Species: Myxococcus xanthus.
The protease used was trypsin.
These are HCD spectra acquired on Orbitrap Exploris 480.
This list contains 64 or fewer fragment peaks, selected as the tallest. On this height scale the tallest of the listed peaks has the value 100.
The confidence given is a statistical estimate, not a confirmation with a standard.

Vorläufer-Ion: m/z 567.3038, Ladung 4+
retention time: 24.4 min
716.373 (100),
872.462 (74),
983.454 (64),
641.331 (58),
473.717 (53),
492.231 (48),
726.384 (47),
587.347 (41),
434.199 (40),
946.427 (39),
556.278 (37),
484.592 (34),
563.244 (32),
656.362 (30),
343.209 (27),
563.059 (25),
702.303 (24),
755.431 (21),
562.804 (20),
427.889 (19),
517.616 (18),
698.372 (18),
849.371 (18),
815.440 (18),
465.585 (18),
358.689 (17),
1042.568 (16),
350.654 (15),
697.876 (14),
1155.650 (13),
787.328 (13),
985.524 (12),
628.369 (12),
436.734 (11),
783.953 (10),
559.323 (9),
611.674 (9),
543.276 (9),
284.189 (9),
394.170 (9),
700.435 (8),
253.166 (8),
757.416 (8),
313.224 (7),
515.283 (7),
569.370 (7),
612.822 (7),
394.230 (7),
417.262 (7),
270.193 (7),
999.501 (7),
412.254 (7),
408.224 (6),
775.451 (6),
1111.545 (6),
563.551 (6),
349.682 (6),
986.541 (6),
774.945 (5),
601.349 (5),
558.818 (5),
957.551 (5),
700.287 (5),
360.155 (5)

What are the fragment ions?
434.199 (y_4); 563.244 (y_5); 350.654 (y_6(2+)); 787.328 (y_7); 394.170 (y_7(2+)); 983.454 (y_9); 492.231 (y_9(2+)); 1111.545 (y_10); 556.278 (y_10(2+)); 612.822 (y_11(2+)); 641.331 (y_12(2+)); 427.889 (y_12(3+)); 697.876 (y_13(2+)); 465.585 (y_13(3+)); 726.384 (y_14(2+)); 484.592 (y_14(3+)); 517.616 (y_15(3+)); 270.193 (b_2); 417.262 (b_3); 601.349 (b_5); 716.373 (b_6); 358.689 (b_6(2+)); 815.440 (b_7); 408.224 (b_7(2+)); 872.462 (b_8); 436.734 (b_8(2+)); 1042.568 (b_10); 1155.650 (b_11); 783.953 (b_15(2+)); 611.674 (b_17(3+)); 360.155 (y_3-NH3); 253.166 (b_2-NH3); 349.682 (b_6-H2O(2+)); 774.945 (b_15-H2O(2+)); 562.804 (p-H2O(4+)); 412.254 (internal KPVS); 563.059 (p-H2O(4+)+i); 698.372 (y_13(2+)+i); 775.451 (b_15-H2O(2+)+i)

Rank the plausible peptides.
- IRFPSDVGLGIKPVSHEGSDR, 0.99

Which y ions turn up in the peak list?
y4, y5, y6, y7, y9, y10, y11, y12, y13, y14 and y15.

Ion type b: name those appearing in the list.
b2, b3, b5, b6, b7, b8, b10, b11, b15 and b17.

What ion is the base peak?
The ion at m/z 716.373 is b_6, corresponding to the first 6 residues (IRFPSD), charge 1+.

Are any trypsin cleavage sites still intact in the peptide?
Missed after R2; count 1.